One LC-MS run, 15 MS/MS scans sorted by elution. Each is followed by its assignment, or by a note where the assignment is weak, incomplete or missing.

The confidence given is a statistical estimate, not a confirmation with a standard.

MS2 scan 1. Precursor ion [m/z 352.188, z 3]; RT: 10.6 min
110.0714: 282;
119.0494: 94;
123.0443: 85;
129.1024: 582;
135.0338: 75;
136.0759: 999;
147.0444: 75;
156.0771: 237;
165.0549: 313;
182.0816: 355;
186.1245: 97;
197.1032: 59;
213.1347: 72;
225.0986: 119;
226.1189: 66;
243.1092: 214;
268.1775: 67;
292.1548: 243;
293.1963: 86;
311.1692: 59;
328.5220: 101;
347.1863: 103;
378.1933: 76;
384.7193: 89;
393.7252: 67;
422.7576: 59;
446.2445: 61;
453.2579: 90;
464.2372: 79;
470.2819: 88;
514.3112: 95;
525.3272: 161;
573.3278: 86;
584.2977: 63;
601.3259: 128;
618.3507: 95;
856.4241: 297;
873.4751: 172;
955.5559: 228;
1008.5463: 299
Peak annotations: {"136.0759": "imm Y", "182.0816": "y1", "268.1775": "b2-NH3", "384.7193": "b7-H2O++", "393.7252": "b7++", "453.2579": "b4-NH3", "470.2819": "b4", "573.3278": "a5", "584.2977": "b5-NH3", "601.3259": "b5", "873.4751": "b8"}
Likeliest peptide: RKANMKGSY
P(correct): 98%

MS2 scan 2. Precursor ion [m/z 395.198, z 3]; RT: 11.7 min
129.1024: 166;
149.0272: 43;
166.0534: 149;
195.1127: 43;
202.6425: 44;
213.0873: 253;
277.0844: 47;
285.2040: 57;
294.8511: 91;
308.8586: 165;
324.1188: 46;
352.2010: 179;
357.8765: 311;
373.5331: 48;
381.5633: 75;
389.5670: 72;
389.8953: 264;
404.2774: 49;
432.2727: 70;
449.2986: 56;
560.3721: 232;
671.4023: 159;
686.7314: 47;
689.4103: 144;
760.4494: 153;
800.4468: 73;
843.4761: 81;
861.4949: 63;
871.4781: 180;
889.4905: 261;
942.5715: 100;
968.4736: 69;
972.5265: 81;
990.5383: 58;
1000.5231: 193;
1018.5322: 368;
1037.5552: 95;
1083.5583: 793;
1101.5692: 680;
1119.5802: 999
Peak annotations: {"166.0534": "y1", "277.0844": "y2-H2O", "285.2040": "b2", "404.2774": "a3", "432.2727": "b3", "560.3721": "b4", "671.4023": "b5-H2O", "689.4103": "b5", "760.4494": "b6", "861.4949": "a7", "871.4781": "b7-H2O", "889.4905": "b7", "990.5383": "a8", "1000.5231": "b8-H2O", "1018.5322": "b8"}
Likeliest peptide: RKFKEAEEM(ox)
P(correct): 99%

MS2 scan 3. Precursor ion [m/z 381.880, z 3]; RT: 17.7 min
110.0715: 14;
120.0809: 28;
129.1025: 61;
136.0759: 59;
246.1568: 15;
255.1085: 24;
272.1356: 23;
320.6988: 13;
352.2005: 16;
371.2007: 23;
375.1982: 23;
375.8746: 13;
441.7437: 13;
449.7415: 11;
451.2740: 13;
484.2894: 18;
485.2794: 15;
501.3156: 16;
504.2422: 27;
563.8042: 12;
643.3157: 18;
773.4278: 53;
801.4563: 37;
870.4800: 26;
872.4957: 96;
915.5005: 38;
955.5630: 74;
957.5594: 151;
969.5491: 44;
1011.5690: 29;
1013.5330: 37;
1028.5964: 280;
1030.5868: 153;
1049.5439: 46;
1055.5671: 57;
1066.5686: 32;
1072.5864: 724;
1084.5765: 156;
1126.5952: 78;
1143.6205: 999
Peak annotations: {"246.1568": "y2", "255.1085": "b2-NH3", "272.1356": "b2", "320.6988": "b5++", "371.2007": "b3", "375.1982": "y3", "375.8746": "prec-H2O+++", "449.7415": "b7++", "484.2894": "b4", "504.2422": "y4", "643.3157": "y5-NH3", "773.4278": "y6", "872.4957": "y7", "1011.5690": "y8-NH3", "1028.5964": "y8", "1143.6205": "prec"}
Likeliest peptide: DRVLREERA
P(correct): 99%

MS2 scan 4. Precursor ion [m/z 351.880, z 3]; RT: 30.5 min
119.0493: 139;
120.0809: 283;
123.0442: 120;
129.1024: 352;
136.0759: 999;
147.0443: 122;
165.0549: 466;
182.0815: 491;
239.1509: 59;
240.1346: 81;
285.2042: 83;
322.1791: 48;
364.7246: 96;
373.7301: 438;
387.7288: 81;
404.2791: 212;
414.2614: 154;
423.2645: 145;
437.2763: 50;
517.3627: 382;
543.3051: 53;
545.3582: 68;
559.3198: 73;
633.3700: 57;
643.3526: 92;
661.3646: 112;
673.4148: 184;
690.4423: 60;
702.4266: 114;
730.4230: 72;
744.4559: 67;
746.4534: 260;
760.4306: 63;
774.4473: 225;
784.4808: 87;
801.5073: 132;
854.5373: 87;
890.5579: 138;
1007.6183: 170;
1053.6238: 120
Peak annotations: {"120.0809": "imm F", "136.0759": "imm Y", "182.0815": "y1", "285.2042": "b2", "404.2791": "a3", "414.2614": "b3-H2O", "517.3627": "a4", "545.3582": "b4", "673.4148": "b5", "784.4808": "b6-NH3", "801.5073": "b6", "854.5373": "b7-H2O", "1053.6238": "prec"}
Likeliest peptide: RKFLQKAY
P(correct): 99%

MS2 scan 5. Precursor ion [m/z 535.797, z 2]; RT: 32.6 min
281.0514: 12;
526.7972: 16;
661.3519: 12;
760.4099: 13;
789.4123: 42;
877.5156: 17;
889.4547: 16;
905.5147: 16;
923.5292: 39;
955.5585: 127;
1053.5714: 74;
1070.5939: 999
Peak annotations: {"526.7972": "prec-H2O++", "661.3519": "b5-NH3", "789.4123": "b6-NH3", "877.5156": "a7", "905.5147": "b7", "955.5585": "y7"}
Likeliest peptide: DRLRHQVF
P(correct): 45%
Other possibilities: DRIRHQVF, 45%

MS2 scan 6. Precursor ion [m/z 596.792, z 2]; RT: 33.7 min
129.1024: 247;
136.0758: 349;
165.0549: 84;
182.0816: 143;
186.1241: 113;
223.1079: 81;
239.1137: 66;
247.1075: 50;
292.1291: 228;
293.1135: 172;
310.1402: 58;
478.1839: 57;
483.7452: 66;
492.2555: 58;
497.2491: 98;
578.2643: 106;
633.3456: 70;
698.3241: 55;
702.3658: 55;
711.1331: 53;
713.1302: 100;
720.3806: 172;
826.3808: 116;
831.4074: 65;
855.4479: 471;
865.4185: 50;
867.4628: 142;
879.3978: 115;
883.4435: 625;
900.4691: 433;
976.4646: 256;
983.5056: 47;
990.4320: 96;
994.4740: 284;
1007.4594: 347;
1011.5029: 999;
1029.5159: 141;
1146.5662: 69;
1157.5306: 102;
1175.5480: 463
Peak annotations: {"136.0758": "imm Y", "182.0816": "y1", "186.1241": "b2", "292.1291": "y2-H2O", "293.1135": "y2-NH3", "310.1402": "y2", "497.2491": "b8-H2O++", "633.3456": "b5", "702.3658": "b6-H2O", "720.3806": "b6", "855.4479": "a7", "879.3978": "y6", "883.4435": "b7", "983.5056": "a8", "990.4320": "y7-NH3", "994.4740": "b8-NH3", "1007.4594": "y7", "1011.5029": "b8"}
Likeliest peptide: GKQRYSYQY
P(correct): 99%

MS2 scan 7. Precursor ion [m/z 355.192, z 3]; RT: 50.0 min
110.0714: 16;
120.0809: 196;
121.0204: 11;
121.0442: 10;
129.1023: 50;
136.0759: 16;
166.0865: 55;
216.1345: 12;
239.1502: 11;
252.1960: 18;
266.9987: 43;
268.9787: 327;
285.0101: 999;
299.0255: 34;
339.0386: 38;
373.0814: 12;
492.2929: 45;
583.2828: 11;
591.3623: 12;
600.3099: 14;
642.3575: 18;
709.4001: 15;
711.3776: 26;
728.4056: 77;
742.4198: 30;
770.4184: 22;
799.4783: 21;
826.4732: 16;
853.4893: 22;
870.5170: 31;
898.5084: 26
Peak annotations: {"110.0714": "imm H", "120.0809": "imm F", "136.0759": "imm Y", "216.1345": "b2", "728.4056": "b7-NH3"}
Likeliest peptide: SKVVPFSHY
P(correct): 30%
Other possibilities: KKAREEAMT, 10%

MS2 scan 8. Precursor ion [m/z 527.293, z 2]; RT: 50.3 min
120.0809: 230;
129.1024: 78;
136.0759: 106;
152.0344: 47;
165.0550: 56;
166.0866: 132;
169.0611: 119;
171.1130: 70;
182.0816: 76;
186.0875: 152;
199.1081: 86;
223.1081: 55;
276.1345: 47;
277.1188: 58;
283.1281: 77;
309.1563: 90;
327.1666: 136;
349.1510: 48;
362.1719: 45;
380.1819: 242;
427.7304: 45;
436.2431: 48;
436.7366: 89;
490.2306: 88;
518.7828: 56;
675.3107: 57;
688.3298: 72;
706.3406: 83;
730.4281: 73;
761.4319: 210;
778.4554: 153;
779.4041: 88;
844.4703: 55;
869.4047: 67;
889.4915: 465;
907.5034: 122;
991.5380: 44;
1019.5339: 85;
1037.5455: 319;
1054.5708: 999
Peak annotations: {"120.0809": "imm F", "166.0866": "y1", "223.1081": "y2", "436.2431": "b8-NH3++", "518.7828": "prec-NH3++", "730.4281": "b6"}
Likeliest peptide: KKMTLQTGF
P(correct): 90%
Probably mixed in: GQYPTQPTY [z=2] - y1 182.0816, b2 186.0875, y2 283.1281, b3 349.1510, y3 380.1819, b6 675.3107, y6 706.3406, y7 869.4047

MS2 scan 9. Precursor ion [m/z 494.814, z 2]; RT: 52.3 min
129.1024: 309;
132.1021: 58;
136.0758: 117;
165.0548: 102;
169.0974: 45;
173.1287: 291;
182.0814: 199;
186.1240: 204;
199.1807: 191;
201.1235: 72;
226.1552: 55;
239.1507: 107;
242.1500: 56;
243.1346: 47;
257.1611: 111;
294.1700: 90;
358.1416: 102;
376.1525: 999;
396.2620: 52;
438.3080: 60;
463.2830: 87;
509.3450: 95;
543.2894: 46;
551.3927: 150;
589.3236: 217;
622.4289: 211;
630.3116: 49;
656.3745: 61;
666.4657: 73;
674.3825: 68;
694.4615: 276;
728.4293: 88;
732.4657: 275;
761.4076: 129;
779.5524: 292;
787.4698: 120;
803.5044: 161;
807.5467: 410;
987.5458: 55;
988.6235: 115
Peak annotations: {"136.0758": "imm Y", "169.0974": "b2-NH3", "182.0814": "y1", "186.1240": "b2", "239.1507": "b3-H2O", "257.1611": "b3", "396.2620": "int APKV", "438.3080": "int PKVI", "551.3927": "int PKVII", "666.4657": "a7", "694.4615": "b7", "732.4657": "y6", "779.5524": "a8", "803.5044": "y7", "807.5467": "b8", "988.6235": "prec"}
Likeliest peptide: GKAPKVIIY
P(correct): 99%

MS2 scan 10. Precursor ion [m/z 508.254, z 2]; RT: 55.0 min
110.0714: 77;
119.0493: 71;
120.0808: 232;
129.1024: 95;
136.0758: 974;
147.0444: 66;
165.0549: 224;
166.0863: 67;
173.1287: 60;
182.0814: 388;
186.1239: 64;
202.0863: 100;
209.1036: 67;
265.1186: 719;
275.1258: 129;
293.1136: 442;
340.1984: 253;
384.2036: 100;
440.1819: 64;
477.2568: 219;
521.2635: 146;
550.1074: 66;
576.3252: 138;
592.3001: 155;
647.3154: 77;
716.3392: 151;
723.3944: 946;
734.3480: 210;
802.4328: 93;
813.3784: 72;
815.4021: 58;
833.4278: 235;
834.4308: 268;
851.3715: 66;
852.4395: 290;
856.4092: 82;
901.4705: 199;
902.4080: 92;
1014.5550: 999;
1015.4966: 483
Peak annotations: {"110.0714": "imm H", "120.0808": "imm F", "136.0758": "imm Y", "209.1036": "int HA", "265.1186": "a2", "275.1258": "int HH", "293.1136": "b2", "340.1984": "y3", "384.2036": "int FVH", "440.1819": "b3", "477.2568": "y4", "521.2635": "int FVHH", "576.3252": "y5", "723.3944": "y6", "834.4308": "y7-H2O", "852.4395": "y7", "1015.4966": "prec"}
Likeliest peptide: YEFVHHAL
P(correct): 99%

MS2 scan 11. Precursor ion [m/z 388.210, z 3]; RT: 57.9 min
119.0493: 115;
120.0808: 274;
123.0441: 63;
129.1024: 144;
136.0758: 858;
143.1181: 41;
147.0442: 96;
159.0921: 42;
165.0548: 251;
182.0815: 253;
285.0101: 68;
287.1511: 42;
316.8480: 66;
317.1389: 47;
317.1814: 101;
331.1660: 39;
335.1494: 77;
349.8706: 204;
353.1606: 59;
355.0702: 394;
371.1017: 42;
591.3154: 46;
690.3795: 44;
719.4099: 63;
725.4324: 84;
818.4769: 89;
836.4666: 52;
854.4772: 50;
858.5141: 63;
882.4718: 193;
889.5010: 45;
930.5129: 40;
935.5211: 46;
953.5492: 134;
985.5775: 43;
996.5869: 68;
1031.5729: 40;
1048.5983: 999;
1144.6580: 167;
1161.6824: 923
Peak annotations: {"136.0758": "imm Y", "182.0815": "y1", "854.4772": "a7", "882.4718": "b7"}
Likeliest peptide: YKKYGLEVY
P(correct): 90%

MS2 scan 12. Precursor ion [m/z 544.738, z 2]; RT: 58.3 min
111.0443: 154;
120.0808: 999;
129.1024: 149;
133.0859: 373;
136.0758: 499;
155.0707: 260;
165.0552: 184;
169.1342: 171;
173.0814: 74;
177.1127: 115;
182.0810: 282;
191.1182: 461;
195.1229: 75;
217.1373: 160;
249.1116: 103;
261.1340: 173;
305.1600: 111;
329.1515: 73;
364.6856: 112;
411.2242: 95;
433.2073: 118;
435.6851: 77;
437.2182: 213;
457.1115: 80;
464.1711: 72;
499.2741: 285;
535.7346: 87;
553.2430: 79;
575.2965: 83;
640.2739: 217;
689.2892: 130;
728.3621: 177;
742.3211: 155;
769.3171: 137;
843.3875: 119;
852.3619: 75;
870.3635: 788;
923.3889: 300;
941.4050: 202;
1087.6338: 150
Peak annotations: {"120.0808": "imm F", "136.0758": "imm Y", "182.0810": "y1", "191.1182": "a2", "329.1515": "y2", "435.6851": "y7++", "535.7346": "prec-H2O++", "553.2430": "y4", "640.2739": "y5", "742.3211": "b7-H2O", "769.3171": "y6", "852.3619": "y7-H2O", "870.3635": "y7", "923.3889": "y8-H2O", "941.4050": "y8"}
Likeliest peptide: FATESSHFY
P(correct): 99%

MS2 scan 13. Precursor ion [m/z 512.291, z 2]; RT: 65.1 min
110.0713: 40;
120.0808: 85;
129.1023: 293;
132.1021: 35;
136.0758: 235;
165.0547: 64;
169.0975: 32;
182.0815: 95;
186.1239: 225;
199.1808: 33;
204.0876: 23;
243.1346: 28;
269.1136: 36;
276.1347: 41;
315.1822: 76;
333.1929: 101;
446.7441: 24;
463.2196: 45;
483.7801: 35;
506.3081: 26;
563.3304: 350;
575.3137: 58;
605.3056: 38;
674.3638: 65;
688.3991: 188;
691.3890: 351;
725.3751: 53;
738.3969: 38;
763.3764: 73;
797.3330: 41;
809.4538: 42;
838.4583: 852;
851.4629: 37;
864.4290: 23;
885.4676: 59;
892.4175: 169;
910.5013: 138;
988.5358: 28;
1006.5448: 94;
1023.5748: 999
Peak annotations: {"120.0808": "imm F", "132.1021": "y1", "169.0975": "b2-NH3", "186.1239": "b2", "276.1347": "int FQ", "315.1822": "b3-H2O", "333.1929": "b3", "446.7441": "b8++", "483.7801": "y8++", "506.3081": "y4", "563.3304": "y5", "674.3638": "y6-NH3", "691.3890": "y6", "838.4583": "y7", "1023.5748": "prec"}
Likeliest peptide: GKFQGFARL
P(correct): 99%

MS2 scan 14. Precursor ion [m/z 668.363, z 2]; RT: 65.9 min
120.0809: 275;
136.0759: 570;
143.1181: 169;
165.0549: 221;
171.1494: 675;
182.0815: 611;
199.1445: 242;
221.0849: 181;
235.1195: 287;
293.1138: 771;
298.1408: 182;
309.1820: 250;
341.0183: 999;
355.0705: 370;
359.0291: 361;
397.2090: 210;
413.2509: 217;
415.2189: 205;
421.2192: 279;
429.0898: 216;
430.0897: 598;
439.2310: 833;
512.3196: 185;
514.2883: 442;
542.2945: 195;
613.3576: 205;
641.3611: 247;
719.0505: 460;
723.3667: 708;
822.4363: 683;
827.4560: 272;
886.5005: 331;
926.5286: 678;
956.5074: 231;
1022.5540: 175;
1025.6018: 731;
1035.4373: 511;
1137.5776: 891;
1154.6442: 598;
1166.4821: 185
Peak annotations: {"136.0759": "imm Y", "171.1494": "a2", "182.0815": "y1", "199.1445": "b2", "293.1138": "y2-H2O", "413.2509": "int VGKQ", "415.2189": "int VDSL", "514.2883": "b5", "613.3576": "b6", "723.3667": "y6", "822.4363": "y7", "926.5286": "b9", "1022.5540": "y9", "1025.6018": "b10", "1137.5776": "y10", "1154.6442": "b11"}
Likeliest peptide: VVDSLVGKQVEY
P(correct): 99%

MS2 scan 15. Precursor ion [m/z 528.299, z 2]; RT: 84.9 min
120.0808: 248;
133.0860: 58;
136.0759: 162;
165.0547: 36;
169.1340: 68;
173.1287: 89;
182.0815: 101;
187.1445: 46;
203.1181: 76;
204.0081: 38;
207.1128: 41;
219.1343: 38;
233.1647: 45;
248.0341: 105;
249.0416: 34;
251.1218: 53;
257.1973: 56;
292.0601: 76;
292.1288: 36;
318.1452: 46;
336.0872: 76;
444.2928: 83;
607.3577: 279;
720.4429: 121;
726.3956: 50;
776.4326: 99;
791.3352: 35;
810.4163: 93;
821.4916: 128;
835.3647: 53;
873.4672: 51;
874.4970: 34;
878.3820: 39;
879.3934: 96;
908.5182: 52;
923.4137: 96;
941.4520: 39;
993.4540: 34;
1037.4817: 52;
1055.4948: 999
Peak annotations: {"120.0808": "imm F", "136.0759": "imm Y", "207.1128": "a2", "318.1452": "b3-H2O", "444.2928": "y4", "607.3577": "y5", "720.4429": "y6", "821.4916": "y7", "908.5182": "y8"}
Likeliest peptide: FSTLYGRVL
P(correct): 99%

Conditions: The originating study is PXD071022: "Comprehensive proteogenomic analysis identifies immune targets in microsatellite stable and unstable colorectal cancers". Species of origin: Homo sapiens. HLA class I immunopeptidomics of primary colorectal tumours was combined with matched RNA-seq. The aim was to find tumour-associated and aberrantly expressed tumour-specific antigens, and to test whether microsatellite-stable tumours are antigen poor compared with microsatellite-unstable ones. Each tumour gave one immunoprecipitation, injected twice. Sample conditions: material: primary tumor tissue (colon); clinical group: colorectal adenocarcinoma; extract: HLA class I peptides (W6/32 immunoprecipitation). No digest: the peptides were measured without adding a protease. Acquisition instrument: Orbitrap Ascend.